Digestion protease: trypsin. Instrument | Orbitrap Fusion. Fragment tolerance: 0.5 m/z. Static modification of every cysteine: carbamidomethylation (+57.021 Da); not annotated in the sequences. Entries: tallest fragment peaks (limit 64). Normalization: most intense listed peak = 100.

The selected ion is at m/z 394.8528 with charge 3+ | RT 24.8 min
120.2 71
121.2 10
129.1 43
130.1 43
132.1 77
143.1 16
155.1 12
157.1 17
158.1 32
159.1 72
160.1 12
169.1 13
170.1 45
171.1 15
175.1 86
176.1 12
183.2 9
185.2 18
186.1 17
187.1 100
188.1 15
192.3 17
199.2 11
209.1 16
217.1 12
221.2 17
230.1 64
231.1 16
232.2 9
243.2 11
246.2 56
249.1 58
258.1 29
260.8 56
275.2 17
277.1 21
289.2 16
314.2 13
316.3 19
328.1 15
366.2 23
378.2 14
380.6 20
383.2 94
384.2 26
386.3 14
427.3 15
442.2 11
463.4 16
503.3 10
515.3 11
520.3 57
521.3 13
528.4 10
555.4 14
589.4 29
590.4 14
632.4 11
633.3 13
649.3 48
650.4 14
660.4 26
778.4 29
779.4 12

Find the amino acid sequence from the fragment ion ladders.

With m/z 394.8528 and charge 3+, the precursor has a neutral mass of 1181.537 Da.

Here is the y series, read from the C-terminus and starting from water plus a proton (19.018):
y1 175.1: +156.1 = R
y2 246.2: +71.1 = A
y3 383.2: +137.0 = H
y4 520.3: +137.1 = H
y5 649.3: +129.0 = E
y6 778.4: +129.1 = E
What remains between the final y ion and the whole peptide (MH+)? 404.1 = an open gap

Together the steps give (404.1 Da)EEHHAR, with each open stretch written as its mass.

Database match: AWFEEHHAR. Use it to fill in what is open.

404.1 Da is AWF, whose residues add up to 404.185.
Peptide mass: 1181.537 Da (calculated).

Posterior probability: 0.99
Fragment matches:
y3 383.2
y1 175.1
immonium W 159.1
immonium F 120.2
a2 230.1
y4 520.3
y4++ 260.8
y2 246.2
y5 649.3
y1-NH3 158.1
b2 258.1
y6 778.4
y3 13C 384.2
y3-NH3 366.2
y3++ 192.3
y1-H2O 157.1
y7++ 463.4
y5 13C 650.4
y4 13C 521.3
y6 13C 779.4